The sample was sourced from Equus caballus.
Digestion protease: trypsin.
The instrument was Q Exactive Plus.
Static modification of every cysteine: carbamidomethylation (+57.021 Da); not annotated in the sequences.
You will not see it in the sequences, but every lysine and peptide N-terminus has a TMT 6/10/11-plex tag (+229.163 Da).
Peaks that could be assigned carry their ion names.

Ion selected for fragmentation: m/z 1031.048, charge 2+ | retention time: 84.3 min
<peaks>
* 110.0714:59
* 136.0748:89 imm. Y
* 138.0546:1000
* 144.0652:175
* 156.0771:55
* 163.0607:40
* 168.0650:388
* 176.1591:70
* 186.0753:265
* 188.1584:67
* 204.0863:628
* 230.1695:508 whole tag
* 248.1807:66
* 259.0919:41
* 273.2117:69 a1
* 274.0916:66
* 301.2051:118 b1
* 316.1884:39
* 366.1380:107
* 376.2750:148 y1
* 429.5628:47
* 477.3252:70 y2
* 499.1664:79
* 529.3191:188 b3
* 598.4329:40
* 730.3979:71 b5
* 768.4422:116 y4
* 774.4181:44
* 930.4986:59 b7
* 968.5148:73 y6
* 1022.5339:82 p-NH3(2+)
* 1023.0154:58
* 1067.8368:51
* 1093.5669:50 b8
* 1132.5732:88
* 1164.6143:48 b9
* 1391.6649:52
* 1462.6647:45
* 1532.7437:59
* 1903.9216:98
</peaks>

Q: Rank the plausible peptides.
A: ALDNSSLYAEYQTK (0.99)

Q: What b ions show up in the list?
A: b1, b3, b5, b7, b8 and b9.